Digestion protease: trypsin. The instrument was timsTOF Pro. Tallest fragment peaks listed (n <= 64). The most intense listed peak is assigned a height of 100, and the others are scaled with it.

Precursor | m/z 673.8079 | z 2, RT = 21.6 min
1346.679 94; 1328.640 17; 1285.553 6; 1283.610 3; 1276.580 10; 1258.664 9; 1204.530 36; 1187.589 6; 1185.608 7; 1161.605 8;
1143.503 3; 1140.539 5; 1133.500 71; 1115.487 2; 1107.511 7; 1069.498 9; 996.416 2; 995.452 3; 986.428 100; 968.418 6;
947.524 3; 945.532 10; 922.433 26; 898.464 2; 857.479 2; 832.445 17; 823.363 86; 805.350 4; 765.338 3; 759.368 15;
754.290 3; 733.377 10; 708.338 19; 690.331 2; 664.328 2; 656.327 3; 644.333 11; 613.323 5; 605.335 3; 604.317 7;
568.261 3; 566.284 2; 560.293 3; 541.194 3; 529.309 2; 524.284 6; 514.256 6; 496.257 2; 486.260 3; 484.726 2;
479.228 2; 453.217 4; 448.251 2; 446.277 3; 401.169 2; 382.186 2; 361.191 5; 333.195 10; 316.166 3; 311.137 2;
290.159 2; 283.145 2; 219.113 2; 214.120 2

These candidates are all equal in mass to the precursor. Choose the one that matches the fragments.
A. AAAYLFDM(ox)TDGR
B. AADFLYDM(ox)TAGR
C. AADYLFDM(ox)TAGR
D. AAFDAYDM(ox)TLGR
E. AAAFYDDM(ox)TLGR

Option E.

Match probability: 0.98
Assigned peaks: y(4) = 446.277 | y(6) = 708.338 | y(7) = 823.363 | y(8) = 986.428 | y(9) = 1133.500 | y(10) = 1204.530 | b(3) = 214.120 | b(4) = 361.191 | b(7) = 754.290 | b(10) = 1115.487 | y(5)-CH4SO = 529.309 | y(6)-H2O = 690.331 | y(7)-CH4SO = 759.368 | y(7)-H2O = 805.350 | y(8)-CH4SO = 922.433 | y(8)-H2O = 968.418 | y(9)-CH4SO = 1069.498 | y(10)-CH4SO = 1140.539 | a(4) = 333.195 | int AF = 219.113 | int AAFY = 453.217 | int FYDD = 541.194